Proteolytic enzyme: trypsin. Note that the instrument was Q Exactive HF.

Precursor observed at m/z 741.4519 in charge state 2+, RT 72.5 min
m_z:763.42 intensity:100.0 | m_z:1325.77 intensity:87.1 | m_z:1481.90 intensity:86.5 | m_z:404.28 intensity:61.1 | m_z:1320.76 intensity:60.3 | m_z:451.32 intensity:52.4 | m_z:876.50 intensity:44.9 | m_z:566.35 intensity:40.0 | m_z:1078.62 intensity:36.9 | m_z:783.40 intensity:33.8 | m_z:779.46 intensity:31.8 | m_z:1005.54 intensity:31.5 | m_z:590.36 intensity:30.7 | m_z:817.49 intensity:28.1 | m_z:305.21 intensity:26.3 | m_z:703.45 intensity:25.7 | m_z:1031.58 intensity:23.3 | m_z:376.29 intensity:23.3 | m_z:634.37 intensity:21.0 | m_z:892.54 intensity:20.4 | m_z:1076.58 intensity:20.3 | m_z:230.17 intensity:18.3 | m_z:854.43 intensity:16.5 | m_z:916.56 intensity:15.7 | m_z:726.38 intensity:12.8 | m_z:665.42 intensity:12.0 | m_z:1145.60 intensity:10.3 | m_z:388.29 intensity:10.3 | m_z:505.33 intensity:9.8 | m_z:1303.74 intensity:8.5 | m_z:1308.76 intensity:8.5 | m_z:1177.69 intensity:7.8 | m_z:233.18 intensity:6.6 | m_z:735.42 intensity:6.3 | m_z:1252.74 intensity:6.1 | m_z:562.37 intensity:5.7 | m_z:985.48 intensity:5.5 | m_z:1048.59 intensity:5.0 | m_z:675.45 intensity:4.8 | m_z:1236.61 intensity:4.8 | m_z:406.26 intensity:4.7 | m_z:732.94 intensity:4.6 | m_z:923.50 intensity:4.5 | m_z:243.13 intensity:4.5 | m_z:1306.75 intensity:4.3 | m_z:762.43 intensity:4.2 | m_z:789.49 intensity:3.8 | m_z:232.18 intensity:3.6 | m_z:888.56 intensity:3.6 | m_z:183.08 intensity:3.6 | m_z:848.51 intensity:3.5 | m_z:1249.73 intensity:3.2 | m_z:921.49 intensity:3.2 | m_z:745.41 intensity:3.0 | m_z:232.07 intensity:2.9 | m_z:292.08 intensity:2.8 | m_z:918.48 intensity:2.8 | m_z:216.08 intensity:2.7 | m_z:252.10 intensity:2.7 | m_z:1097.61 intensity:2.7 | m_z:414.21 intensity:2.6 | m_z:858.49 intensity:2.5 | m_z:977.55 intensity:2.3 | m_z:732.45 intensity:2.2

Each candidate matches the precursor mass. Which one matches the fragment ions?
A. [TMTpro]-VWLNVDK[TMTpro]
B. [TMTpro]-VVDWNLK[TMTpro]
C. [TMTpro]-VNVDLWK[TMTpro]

Select A ([TMTpro]-VWLNVDK[TMTpro]). b and y ions that find a matching peak: 12 for A, 5 for B and 4 for C.

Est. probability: 99%
Peak labels: 451.32 -> y1, 566.35 -> y2, 665.42 -> y3, 779.46 -> y4, 892.54 -> y5, 1078.62 -> y6, 404.28 -> b1, 590.36 -> b2, 703.45 -> b3, 817.49 -> b4, 916.56 -> b5, 1031.58 -> b6, 762.43 -> y4-NH3, 376.29 -> a1, 562.37 -> a2, 675.45 -> a3, 789.49 -> a4, 888.56 -> a5, 732.45 -> parent-H2O++, 732.94 -> parent-NH3++, 1481.90 -> parent, 414.21 -> int(WLN), 305.21 -> tag ion
Likely also present: [TMTpro]-TVEEIEAC[Carbamidomethyl]MAGC[Carbamidomethyl]DK[TMTpro]/3 at m/z 741.03, with 505.33 -> b2, 634.37 -> b3, 726.38 -> y3, 763.42 -> b4, 783.40 -> y4, 854.43 -> y5, 876.50 -> b5, 985.48 -> y6, 1005.54 -> b6, 1076.58 -> b7, 1236.61 -> b8